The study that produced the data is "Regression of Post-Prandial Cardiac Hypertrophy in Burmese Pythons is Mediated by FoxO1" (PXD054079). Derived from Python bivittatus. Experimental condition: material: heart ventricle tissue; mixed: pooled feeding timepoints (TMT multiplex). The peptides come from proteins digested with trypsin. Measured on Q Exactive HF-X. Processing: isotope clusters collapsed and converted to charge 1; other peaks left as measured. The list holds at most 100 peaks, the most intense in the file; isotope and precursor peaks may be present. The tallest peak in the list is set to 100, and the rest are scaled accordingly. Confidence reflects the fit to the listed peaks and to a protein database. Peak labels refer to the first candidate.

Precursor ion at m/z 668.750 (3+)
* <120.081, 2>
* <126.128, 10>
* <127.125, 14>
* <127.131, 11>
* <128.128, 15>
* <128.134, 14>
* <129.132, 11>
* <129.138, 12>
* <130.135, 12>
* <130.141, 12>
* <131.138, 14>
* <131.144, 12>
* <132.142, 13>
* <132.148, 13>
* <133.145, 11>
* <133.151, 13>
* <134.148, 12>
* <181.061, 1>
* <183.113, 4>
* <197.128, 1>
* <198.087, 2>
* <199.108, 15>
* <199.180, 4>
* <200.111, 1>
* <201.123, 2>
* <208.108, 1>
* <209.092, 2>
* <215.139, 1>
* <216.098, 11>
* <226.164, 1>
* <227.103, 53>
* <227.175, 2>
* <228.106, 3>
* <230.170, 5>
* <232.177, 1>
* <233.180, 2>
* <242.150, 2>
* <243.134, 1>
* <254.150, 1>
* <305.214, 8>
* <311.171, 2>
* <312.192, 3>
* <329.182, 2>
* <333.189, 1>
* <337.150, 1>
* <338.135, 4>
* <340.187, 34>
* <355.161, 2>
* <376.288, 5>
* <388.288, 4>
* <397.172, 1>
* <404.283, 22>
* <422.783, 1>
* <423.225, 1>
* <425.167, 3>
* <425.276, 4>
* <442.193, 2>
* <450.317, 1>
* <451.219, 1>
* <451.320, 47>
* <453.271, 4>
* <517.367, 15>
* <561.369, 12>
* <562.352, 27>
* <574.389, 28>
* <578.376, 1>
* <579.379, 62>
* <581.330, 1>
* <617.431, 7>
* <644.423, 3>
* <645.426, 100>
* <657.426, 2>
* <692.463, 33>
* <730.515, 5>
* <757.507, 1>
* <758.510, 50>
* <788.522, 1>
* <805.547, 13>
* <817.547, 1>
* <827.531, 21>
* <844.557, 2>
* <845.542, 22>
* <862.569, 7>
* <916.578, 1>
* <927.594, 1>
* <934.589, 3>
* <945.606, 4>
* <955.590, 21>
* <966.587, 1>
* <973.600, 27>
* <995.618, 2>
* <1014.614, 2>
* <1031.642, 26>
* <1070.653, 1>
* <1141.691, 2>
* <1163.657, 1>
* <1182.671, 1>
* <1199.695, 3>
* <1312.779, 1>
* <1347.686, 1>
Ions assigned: 451.32 y1 | 226.16 y1^2+ | 579.38 y2 | 692.46 y3 | 805.55 y4 | 934.59 y5 | 1031.64 y6 | 404.28 b1 | 517.37 b2 | 574.39 b3 | 645.43 b4 | 758.51 b5 | 845.54 b6 | 973.60 b7 | 1070.65 b8 | 1199.70 b9 | 1312.78 b10 | 561.37 y2-18 | 562.35 y2-17 | 788.52 y4-17 | 916.58 y5-18 | 1014.61 y6-17 | 1141.69 y7-18 | 827.53 b6-18 | 955.59 b7-18 | 1182.67 b9-17 | 376.29 a1 | 617.43 a4 | 730.52 a5 | 817.55 a6 | 945.61 a7 | 183.11 int IS-18 | 198.09 int SQ-18 | 199.11 int PE-28 | 199.18 int LI-28 | 201.12 int IS | 209.09 int PE-18 | 215.14 int EL-28 | 216.10 int SQ | 227.10 int PE | 227.18 int LI | 242.15 int IQ | 243.13 int EL | 311.17 int ISQ-18 | 329.18 int ISQ | 337.15 int QPE-18 | 340.19 int PEL | 355.16 int QPE | 442.19 int SQPE | 453.27 int PELI | 581.33 int PELIQ | 305.21 cleaved tag | 126.13 reporter ion | 127.13 reporter ion | 127.13 reporter ion | 128.13 reporter ion | 128.13 reporter ion | 129.13 reporter ion | 129.14 reporter ion | 130.14 reporter ion | 130.14 reporter ion | 131.14 reporter ion | 131.14 reporter ion | 132.14 reporter ion | 132.15 reporter ion | 133.15 reporter ion | 133.15 reporter ion | 134.15 reporter ion | 200.11 int PE-28 isotope | 228.11 int PE isotope
ID: [TMTpro]-VLGAISQPELIQK[TMTpro]
Confidence: 99%
Alternative assignments: none found
Monoisotopic mass: 2003.2276 Da | Bonds covered: 12 of 12 | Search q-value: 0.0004 | From protein: Aminopeptidase (NPEPPS, A0A9F2KV83) | Observed mass: 2003.228 Da